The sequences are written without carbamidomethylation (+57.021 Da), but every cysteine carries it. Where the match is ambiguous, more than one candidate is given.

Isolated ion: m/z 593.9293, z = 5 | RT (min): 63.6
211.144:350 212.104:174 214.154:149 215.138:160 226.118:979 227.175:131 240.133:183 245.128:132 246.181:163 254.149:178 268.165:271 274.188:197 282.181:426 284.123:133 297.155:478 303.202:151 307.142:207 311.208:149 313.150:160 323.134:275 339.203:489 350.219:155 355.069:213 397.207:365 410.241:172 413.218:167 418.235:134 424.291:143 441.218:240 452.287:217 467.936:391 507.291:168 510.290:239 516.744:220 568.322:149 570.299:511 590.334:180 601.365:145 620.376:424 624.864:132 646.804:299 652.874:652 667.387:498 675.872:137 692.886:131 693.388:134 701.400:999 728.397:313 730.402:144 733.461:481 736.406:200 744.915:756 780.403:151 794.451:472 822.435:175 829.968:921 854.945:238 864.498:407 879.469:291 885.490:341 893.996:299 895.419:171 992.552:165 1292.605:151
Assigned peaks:
441.218  y3 +HER
667.387  y5 +LL
879.469  y7 +PD
652.874  y11^2
701.400  y12^2 +P
467.936  y12^3
744.915  y13^2 +S
794.451  y14^2 +V
829.968  y15^2 +A
893.996  y16^2 +Q
211.144  b2 +LP
452.287  b5 +LGA
620.376  b7 +PA
733.461  b8 +L
864.498  b9 +M
692.886  y12-NH3^2
736.406  y13-NH3^2
885.490  y16-NH3^2
424.291  a5
226.118  internal PQ
227.175  internal LL
240.133  internal APA
268.165  internal PLG
282.181  internal PAL
297.155  internal PQA
313.150  internal SPQ
339.203  internal PLGA
413.218  internal PALM
507.291  internal PLGAPA
693.388  y12-NH3^2+i
Possible identities:
#1 LPLGAPALMMSPQAVSPGLVRPDLLHER [99%]
PTMs: none
Error: +2.0 ppm
Matched intensity: 64%
Precursor neutral mass: 2964.610 Da
Order taken from the database: L1-P2, L3-A5, P6-A7, M10-P12, G18-R21, P22-D23, H26-R28

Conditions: Peptides were produced with trypsin as the protease. Fragmentation by HCD.